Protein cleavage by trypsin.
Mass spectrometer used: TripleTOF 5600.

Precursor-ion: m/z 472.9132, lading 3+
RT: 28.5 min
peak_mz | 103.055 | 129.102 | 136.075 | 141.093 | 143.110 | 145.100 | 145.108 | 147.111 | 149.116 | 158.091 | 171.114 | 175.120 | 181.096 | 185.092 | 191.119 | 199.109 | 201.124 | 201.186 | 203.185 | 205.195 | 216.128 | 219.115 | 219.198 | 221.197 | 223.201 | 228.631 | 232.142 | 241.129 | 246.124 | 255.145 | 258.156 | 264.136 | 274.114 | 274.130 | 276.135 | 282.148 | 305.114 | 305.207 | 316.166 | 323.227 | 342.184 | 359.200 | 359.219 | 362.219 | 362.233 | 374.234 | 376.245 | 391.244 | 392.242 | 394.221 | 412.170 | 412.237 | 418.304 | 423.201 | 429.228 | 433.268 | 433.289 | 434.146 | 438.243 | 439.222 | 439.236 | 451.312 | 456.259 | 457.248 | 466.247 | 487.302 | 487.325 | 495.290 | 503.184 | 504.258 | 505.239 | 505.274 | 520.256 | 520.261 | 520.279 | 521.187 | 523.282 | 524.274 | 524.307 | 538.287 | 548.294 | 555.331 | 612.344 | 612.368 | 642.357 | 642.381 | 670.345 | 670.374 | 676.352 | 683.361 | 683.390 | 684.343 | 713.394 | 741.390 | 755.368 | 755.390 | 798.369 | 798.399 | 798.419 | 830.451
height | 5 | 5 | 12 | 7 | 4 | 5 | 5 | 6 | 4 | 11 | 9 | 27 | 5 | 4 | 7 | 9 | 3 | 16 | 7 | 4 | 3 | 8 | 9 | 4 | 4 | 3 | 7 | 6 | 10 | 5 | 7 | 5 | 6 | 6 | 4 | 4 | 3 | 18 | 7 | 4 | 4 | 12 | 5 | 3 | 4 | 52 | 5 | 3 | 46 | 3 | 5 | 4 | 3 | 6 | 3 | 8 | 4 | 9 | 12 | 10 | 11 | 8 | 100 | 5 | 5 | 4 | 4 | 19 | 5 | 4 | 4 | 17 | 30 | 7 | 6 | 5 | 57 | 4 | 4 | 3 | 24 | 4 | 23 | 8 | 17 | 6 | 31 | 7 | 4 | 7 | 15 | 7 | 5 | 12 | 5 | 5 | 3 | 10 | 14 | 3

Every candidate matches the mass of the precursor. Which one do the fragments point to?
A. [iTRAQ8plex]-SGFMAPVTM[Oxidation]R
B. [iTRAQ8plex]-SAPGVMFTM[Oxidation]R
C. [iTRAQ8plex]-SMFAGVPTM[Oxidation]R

The answer is C.

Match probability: 0.99
Ions assigned: 175.120 -> y1 | 423.201 -> y3 | 520.256 -> y4 | 676.352 -> y6 | 392.242 -> b1 | 523.282 -> b2 | 670.345 -> b3 | 741.390 -> b4 | 798.419 -> b5 | 158.091 -> y1-NH3 | 258.156 -> y2-CH4SO | 359.200 -> y3-CH4SO | 456.259 -> y4-CH4SO | 612.344 -> y6-CH4SO | 830.451 -> y8-CH4SO | 439.222 -> y8-NH3++ | 505.274 -> b2-H2O | 495.290 -> a2 | 642.357 -> a3 | 713.394 -> a4 | 276.135 -> int(FAG)